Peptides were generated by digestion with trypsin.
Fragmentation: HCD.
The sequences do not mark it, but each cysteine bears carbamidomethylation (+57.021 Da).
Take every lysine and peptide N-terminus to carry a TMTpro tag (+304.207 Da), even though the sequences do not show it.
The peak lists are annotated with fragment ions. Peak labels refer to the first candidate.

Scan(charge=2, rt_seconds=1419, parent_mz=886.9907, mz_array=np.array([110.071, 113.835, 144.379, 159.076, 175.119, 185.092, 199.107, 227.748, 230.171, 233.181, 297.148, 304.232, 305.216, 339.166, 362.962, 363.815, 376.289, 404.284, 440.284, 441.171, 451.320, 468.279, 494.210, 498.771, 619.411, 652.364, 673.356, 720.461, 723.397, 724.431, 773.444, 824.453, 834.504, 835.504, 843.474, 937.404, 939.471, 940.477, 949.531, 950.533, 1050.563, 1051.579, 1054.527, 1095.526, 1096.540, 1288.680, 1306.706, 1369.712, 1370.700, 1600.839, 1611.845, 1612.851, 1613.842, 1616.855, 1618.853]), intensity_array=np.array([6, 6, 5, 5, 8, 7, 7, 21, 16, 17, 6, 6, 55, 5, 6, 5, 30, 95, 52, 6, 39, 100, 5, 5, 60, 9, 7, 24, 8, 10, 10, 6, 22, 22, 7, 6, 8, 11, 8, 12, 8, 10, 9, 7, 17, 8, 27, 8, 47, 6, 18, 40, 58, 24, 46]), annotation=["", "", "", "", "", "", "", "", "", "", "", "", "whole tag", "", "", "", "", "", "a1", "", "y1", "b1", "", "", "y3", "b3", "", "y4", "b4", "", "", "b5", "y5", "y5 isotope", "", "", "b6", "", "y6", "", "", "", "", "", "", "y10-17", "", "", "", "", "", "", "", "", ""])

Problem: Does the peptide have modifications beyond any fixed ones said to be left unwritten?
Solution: Yes, modified as follows: deamidation on N6.

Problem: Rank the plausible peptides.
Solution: YPSATN(deam)NTPAK
Conf.: very strong